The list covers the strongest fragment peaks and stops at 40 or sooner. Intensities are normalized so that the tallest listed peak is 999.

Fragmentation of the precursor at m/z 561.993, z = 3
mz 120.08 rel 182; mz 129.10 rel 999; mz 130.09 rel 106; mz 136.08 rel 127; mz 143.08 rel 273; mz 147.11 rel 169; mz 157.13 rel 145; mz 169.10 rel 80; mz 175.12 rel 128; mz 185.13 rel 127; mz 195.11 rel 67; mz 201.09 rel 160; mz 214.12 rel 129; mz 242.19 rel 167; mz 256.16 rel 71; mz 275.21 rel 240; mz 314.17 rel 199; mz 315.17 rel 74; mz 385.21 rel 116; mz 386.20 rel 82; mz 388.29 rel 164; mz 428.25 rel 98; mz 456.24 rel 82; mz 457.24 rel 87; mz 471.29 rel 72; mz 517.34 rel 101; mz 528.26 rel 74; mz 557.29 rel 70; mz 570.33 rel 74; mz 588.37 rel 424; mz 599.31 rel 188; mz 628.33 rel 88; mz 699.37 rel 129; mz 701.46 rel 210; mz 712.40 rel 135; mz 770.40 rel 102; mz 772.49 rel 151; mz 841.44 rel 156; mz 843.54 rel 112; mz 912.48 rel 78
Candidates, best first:
- AAAAKDALEAAIAEIKK - very high
Chemical formula: C74H130N20O24
Calculated mass: 1682.9567 Da
Explained intensity: 75%
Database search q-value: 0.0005
Measured neutral mass: 1682.957 Da
Fragment assignments:
mz 120.08 rel 182 label unknown; mz 129.10 rel 999 label y1-H2O; mz 130.09 rel 106 label y1-NH3; mz 136.08 rel 127 label unknown; mz 143.08 rel 273 label b2; mz 147.11 rel 169 label y1; mz 157.13 rel 145 label int AL-CO; mz 169.10 rel 80 label unknown; mz 175.12 rel 128 label unknown; mz 185.13 rel 127 label int AL; mz 195.11 rel 67 label unknown; mz 201.09 rel 160 label int EA; mz 214.12 rel 129 label b3; mz 242.19 rel 167 label int IK; mz 256.16 rel 71 label int AAI; mz 275.21 rel 240 label y2; mz 314.17 rel 199 label int ALE; mz 315.17 rel 74 label int AKD; mz 385.21 rel 116 label int ALEA; mz 386.20 rel 82 label int AAKD; mz 388.29 rel 164 label y3; mz 428.25 rel 98 label unknown; mz 456.24 rel 82 label unknown; mz 457.24 rel 87 label unknown; mz 471.29 rel 72 label unknown; mz 517.34 rel 101 label y4; mz 528.26 rel 74 label unknown; mz 557.29 rel 70 label unknown; mz 570.33 rel 74 label unknown; mz 588.37 rel 424 label y5; mz 599.31 rel 188 label b7; mz 628.33 rel 88 label unknown; mz 699.37 rel 129 label unknown; mz 701.46 rel 210 label y6; mz 712.40 rel 135 label b8; mz 770.40 rel 102 label unknown; mz 772.49 rel 151 label y7; mz 841.44 rel 156 label b9; mz 843.54 rel 112 label unknown; mz 912.48 rel 78 label b10

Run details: Proteins were subjected to digestion with trypsin. Spectra from Q Exactive, fragmentation method HCD.